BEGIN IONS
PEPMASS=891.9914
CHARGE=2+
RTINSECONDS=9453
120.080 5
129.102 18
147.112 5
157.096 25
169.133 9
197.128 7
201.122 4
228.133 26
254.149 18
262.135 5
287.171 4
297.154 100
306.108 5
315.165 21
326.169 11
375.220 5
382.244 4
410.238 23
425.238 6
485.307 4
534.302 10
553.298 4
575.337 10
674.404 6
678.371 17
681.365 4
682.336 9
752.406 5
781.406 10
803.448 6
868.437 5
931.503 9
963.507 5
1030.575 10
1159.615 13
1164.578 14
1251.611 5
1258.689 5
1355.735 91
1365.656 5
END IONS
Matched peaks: y1+ = 147.112; y2+ = 262.135; y3+ = 375.220; y5+ = 575.337; y6+ = 674.404; y7+ = 803.448; y8+ = 931.503; y9+ = 1030.575; y10+ = 1159.615; y11+ = 1258.689; y12+ = 1355.735; y12++ = 678.371; b1+ = 157.096; b2+ = 228.133; b3+ = 315.165; b3-H2O+ = 297.154; b4-H2O+ = 410.238; b9-NH3+ = 963.507; a1+ = 129.102; a3+ = 287.171; internal-PV-CO = 169.133; internal-PV = 197.128; internal-SL = 201.122; internal-PVE = 326.169; internal-PVEV = 425.238; internal-PVEVQ = 553.298; internal-PVEVQE = 682.336
Candidate: [Carbamyl]-IASLPVEVQEVSLLDK, almost certain
Backbone bonds with an ion: 14 of 15 | Protein match: Regulation of nuclear pre-mRNA domain-containing protein 1A (RPRD1A, Q96P16) | Location: 187-202 | Observed mass: 1781.968 Da | Stretches of unproven order: S12-L13

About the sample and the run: The sample was obtained from Homo sapiens. Proteins were subjected to digestion with trypsin. Fragmentation = HCD.